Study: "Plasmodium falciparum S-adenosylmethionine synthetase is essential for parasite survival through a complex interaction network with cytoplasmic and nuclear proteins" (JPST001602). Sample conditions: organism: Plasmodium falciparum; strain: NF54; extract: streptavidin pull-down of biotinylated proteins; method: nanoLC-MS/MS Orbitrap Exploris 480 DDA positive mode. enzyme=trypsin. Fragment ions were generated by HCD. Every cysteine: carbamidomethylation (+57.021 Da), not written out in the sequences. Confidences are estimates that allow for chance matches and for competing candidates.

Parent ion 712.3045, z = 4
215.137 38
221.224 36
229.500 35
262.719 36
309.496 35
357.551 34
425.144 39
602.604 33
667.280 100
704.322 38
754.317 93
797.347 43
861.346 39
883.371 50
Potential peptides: {"GDHDLESVNTDNHGTELEESDSSSGSK": "uncertain, 60%"}
Precursor neutral mass: 2845.189 Da
Peak annotations: 425.14 = b4+ | 667.28 = b6+ | 754.32 = y8+ | 861.35 = b16++ | 883.37 = y9+